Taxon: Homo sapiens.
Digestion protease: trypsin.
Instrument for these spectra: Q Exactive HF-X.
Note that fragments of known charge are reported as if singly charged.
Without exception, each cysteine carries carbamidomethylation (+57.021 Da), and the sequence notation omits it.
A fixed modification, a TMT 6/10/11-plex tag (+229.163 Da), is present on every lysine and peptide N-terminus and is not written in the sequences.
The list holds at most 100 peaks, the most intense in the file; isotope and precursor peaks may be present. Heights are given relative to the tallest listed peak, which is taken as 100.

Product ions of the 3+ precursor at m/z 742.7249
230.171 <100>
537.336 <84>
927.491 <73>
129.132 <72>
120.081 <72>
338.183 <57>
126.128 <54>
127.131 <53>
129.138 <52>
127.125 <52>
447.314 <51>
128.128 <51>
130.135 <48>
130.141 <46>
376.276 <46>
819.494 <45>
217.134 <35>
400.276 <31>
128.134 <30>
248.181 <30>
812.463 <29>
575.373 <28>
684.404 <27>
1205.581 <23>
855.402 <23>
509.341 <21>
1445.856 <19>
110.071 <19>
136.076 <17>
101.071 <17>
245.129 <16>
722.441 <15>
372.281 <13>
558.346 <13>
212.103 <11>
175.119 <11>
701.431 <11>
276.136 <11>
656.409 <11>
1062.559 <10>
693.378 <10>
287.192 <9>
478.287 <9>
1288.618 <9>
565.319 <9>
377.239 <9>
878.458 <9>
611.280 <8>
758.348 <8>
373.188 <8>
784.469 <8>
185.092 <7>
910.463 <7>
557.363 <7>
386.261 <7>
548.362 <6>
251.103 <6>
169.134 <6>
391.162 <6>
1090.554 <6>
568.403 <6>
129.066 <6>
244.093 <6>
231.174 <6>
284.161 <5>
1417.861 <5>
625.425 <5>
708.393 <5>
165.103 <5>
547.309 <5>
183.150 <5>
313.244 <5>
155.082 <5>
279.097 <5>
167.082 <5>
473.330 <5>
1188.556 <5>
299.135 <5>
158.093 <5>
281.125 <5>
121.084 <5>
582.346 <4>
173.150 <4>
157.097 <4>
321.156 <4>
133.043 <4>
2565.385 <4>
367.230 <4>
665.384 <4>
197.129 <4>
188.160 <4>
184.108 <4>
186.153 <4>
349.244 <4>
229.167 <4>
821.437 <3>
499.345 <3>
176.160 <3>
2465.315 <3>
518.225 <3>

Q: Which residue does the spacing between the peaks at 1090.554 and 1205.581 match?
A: Gap of 115.027 observed, consistent with residue mass 115.027 for aspartate (D).

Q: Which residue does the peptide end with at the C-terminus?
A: K, that is, lysine.

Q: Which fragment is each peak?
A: 101.071 = immonium Q | 110.071 = immonium H | 120.081 = immonium F | 121.084 = immonium F 13C | 126.128 = tag reporter | 127.125 = tag reporter | 127.131 = tag reporter | 128.128 = tag reporter | 128.134 = tag reporter | 129.132 = tag reporter | 129.138 = tag reporter | 130.135 = tag reporter | 130.141 = tag reporter | 136.076 = immonium Y | 217.134 = PF-CO internal | 230.171 = tag ion | 231.174 = tag ion 13C | 244.093 = QD internal | 245.129 = PF internal | 251.103 = DY-CO internal | 276.136 = FQ internal | 279.097 = DY internal | 287.192 = b1+ | 372.281 = a2+ | 373.188 = PFQ internal | 376.276 = y1+ | 391.162 = FQD internal | 400.276 = b2+ | 447.314 = y2+ | 509.341 = a3+ | 537.336 = b3+ | 557.363 = y3-H2O+ | 558.346 = y3-NH3+ | 575.373 = y3+ | 656.409 = a4+ | 684.404 = b4+ | 722.441 = y4+ | 784.469 = a5+ | 812.463 = b5+ | 819.494 = y5+ | 910.463 = b6-NH3+ | 927.491 = b6+ | 1062.559 = a7+ | 1090.554 = b7+ | 1188.556 = b8-NH3+ | 1205.581 = b8+ | 1288.618 = b9-H2O+

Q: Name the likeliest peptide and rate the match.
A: GIHFQDYDTTPFQAK (99%)